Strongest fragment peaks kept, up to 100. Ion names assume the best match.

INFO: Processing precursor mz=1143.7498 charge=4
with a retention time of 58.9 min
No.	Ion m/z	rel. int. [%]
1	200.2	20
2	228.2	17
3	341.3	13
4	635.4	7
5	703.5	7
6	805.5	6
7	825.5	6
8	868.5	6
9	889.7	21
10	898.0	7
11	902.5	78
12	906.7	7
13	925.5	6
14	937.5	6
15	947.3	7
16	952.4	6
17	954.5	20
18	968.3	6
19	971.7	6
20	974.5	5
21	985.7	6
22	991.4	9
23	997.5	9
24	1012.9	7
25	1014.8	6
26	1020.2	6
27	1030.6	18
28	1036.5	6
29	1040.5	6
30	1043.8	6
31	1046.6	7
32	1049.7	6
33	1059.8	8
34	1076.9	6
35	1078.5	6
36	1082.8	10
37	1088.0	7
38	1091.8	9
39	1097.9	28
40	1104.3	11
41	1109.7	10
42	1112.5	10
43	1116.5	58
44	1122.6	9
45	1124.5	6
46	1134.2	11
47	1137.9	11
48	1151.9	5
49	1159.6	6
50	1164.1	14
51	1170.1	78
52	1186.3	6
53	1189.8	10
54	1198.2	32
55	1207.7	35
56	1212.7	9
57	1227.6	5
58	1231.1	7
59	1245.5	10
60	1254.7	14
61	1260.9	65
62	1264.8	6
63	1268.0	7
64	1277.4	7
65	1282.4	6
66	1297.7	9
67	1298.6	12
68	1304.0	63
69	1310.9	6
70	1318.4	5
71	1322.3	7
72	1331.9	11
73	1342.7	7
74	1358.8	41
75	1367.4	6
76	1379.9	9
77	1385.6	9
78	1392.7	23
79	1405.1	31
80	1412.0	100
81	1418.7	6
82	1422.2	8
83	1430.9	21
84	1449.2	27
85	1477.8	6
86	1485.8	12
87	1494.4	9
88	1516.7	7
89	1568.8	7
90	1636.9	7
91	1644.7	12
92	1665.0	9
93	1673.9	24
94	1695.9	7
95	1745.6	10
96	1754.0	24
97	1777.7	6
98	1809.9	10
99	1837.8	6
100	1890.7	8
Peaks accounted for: 200.2 a2 | 228.2 b2 | 341.3 b3 | 635.4 y5 | 703.5 y12++ | 805.5 y7 | 889.7 y15++ | 902.5 y8 | 925.5 a8 | 954.5 y25+++ | 1030.6 y9 | 1116.5 y30+++ | 1198.2 y21++ | 1207.7 y32+++ | 1227.6 y11-H2O | 1245.5 y11 | 1260.9 y33+++ | 1304.0 y23++ | 1331.9 b24-H2O++ | 1358.8 y35+++ | 1392.7 y36+++ | 1430.9 y25++ | 1449.2 y38+++ | 1485.8 y26-H2O++ | 1516.7 y13-H2O | 1673.9 y30++ | 1695.9 b15-NH3 | 1754.0 y31++ | 1777.7 y15 | 1809.9 b16
What it could be:
1. NLIGTYMC(+57.02)IC(+57.02)GPGFQPRPDGEGC(+57.02)VDENEC(+57.02)QSKPGLC(+57.02)ENGR (prob. 99%)
Modifications: carbamidomethylation on C8, carbamidomethylation on C10, carbamidomethylation on C23, carbamidomethylation on C29 and carbamidomethylation on C36 | Chemical formula: C186H291N57O66S6 | Precursor mass error: +4.6 ppm | Share of listed intensity explained: 48% | Organism: Pogona vitticeps

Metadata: Species sampled: Pogona vitticeps. Proteins were proteolysed with trypsin. The measurements were made on Orbitrap Fusion Lumos. Expect fragment mass errors of up to 0.5 m/z.